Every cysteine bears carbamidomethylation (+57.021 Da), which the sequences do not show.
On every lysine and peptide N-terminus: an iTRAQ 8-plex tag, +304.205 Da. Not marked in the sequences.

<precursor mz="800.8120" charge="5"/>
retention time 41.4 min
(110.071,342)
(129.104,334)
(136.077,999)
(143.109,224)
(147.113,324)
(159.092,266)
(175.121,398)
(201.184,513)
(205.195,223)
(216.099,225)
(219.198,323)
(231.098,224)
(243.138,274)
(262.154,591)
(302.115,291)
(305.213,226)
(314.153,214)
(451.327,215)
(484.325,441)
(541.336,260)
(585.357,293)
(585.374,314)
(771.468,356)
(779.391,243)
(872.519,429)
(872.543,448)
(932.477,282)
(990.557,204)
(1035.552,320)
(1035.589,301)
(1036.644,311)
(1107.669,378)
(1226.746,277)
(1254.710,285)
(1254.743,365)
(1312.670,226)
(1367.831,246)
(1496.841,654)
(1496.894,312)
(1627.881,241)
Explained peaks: y1 = 175.12, y4 = 484.33, y5 = 585.37, y7 = 771.47, y8 = 872.52, y9 = 1035.59, y11 = 1312.67, b4 = 1036.64, b5 = 1107.67, b6 = 1254.74, b7 = 1367.83, b8 = 1496.89, b9 = 1627.88, a6 = 1226.75, Y immonium = 136.08, tag ion = 305.21
Rank 1: GKNQAFIEMNTEEAANTMVNYYTSVTPVLR
Match probability: 0.90
Modifications: only the fixed ones
Calculated monoisotopic mass: 3999.0331 Da
Matched intensity: 43%
Bonds covered: 13 of 29
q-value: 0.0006
Protein match: Polypyrimidine tract-binding protein 1 (PTBP1, A0ABI8A651)
Residues: 160-189
Protein's organism: Felis catus

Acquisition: Species: Felis catus. Recorded for this sample: time: 7 days post-infection. For digestion, trypsin was used. The measurements were made on TripleTOF 5600.